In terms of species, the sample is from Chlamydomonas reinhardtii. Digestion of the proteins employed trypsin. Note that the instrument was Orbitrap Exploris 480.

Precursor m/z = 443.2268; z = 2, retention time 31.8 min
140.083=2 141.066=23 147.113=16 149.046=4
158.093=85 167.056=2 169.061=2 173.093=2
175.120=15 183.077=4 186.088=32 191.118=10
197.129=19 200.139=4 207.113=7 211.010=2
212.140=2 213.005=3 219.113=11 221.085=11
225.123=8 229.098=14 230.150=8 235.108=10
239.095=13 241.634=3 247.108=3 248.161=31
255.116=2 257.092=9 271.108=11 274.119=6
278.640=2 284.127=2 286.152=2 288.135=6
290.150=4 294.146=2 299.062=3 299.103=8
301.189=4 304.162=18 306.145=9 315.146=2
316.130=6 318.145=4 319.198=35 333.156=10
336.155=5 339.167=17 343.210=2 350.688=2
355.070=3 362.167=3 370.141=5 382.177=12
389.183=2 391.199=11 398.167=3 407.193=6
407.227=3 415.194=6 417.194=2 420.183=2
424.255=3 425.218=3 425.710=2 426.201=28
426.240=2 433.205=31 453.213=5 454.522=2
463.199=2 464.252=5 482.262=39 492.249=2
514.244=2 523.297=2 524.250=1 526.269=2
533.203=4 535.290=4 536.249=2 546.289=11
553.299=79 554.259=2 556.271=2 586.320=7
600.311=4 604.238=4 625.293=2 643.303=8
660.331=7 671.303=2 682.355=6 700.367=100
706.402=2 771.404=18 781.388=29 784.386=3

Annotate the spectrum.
[(700.37, "y6"), (158.09, "a2"), (553.30, "y5"), (482.26, "y4"), (319.20, "y3"), (186.09, "b2"), (248.16, "y2"), (771.40, "y7"), (147.11, "y1"), (382.18, "FAY internal"), (219.11, "AF internal"), (333.16, "b3"), (191.12, "AF-CO internal"), (235.11, "AY internal"), (306.15, "AYA internal"), (230.15, "y2-H2O"), (207.11, "AY-CO internal"), (316.13, "b3-NH3"), (682.36, "y6-H2O"), (407.19, "AYAT internal"), (453.21, "AFAY internal"), (464.25, "y4-H2O"), (336.16, "YAT internal"), (318.15, "YAT-H2O internal"), (301.19, "y3-H2O"), (290.15, "AFA internal"), (535.29, "y5-H2O"), (241.63, "y4²⁺"), (173.09, "AT internal"), (350.69, "y6²⁺"), (315.15, "b3-H2O"), (169.06, "b2-NH3")]

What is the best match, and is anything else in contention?
NAFAYATK
Estimated confidence: firm, 99%

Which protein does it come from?
Chlorophyll a-b binding protein, chloroplastic (LhcII-4, Q93VE0), residues 245 to 252; number of other genes with the same peptide: 2.

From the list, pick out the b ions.
b2 and b3.

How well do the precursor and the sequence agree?
The m/z should be 443.2269 in theory, so the error is -0.2 ppm.

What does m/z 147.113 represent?
For m/z 147.113, the assignment is y1: the last residue (K), charge 1+.